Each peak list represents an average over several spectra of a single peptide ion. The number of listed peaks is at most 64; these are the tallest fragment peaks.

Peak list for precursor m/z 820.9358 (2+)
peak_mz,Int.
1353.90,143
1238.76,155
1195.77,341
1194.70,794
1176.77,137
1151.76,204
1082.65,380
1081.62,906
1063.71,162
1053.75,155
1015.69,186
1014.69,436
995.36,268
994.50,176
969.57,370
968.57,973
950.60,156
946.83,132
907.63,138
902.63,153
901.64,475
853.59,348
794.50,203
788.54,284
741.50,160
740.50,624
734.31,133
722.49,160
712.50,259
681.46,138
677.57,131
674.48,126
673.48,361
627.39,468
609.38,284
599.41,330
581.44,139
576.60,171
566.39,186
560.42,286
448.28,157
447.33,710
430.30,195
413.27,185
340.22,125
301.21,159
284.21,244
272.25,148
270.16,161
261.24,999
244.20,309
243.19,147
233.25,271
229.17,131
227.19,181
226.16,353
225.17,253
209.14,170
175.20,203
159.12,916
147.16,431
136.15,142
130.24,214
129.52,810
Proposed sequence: SSLDSHLLDLLWNK (0.99)
Modifications: none
Calculated mass: 1639.8570 Da
Backbone bonds with an ion: 11 of 13
Order taken from the database: N13-K14
Explained peaks: 261.24: y(2), 968.57: b(9), 159.12: imm(W), 1081.62: b(10), 1194.70: b(11), 447.33: y(3), 740.50: b(7), 901.64: y(7), 627.39: b(6), 1014.69: y(8), 147.16: y(1) or a(2), 1082.65: b(10) isotope, 969.57: b(9) isotope, 673.48: y(5), 853.59: b(8), 1195.77: b(11) isotope, 599.41: a(6), 244.20: y(2)-NH3, 560.42: y(4), 609.38: b(6)-H2O, 788.54: y(6), 712.50: a(7), 130.24: y(1)-NH3, 1151.76: y(9), 175.20: b(2), 430.30: y(3)-NH3, 1015.69: y(8) isotope, 576.60: y(9)++, 1063.71: b(10)-H2O, 270.16: b(3)-H2O, 722.49: b(7)-H2O, 741.50: b(7) isotope, 448.28: y(3) isotope, 950.60: b(9)-H2O, 1238.76: y(10), 902.63: y(7) isotope, 243.19: y(2)-H2O, 1353.90: y(11), 1176.77: b(11)-H2O, 677.57: y(11)++, 674.48: y(5) isotope

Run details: organism=Zea mays. The method of fragmentation was HCD. Fragment tolerance: 0.5 m/z.